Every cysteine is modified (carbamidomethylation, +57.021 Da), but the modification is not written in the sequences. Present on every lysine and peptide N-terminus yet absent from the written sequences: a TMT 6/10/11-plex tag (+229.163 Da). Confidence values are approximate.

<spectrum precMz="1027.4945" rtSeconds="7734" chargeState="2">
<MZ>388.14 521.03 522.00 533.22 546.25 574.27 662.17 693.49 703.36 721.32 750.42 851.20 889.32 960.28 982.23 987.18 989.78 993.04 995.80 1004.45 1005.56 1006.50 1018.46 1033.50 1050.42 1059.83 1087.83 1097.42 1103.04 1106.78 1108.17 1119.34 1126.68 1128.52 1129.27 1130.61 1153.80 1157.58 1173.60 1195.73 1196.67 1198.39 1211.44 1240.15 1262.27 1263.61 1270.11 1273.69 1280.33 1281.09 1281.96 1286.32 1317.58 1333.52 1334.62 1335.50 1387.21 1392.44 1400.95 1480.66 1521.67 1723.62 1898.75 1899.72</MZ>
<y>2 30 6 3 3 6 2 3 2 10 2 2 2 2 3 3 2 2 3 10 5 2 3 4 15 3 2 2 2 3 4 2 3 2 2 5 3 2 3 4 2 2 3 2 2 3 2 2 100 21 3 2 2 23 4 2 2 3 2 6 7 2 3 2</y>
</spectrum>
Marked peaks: 533.22 (y4), 662.17 (y5 +E), 1050.42 (y8 +CVE), 1333.52 (y11 +PAD), 1480.66 (y12 +F), 1723.62 (y14 +GW), 388.14 (b2 +TG), 574.27 (b3 +W), 721.32 (b4 +F), 1004.45 (b7 +PAD), 1263.61 (b9 +CV), 1521.67 (b11 +EE), 1033.50 (y8-17), 703.36 (b4-18), 546.25 (a3), 693.49 (a4), 1018.46 (prec-18(2+)), 1005.56 (b7+i), 1334.62 (y11+i)
Best hit: TGWFPADCVEEVQMR
Est. probability: 90%
Chemical formula: C87[13C]4H137N22[15N]O27S2
Calculated mass: 2052.9600 Da
Error: +7.0 ppm
Bonds covered: 8 of 14
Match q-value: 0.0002
Organism: Homo sapiens
Order not shown by the fragments: P5-D7, C8-V9, V12-R15

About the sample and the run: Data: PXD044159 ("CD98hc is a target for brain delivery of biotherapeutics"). This one is from Homo sapiens. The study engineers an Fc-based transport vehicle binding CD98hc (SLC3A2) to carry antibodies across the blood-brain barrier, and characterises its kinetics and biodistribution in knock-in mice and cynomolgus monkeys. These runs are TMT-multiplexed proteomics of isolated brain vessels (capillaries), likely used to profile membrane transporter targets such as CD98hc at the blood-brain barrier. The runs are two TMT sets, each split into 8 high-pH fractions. Protease used: trypsin. The instrument in this experiment was Orbitrap Fusion; ions were fragmented by CID. Expect fragment mass errors of up to 0.5 m/z.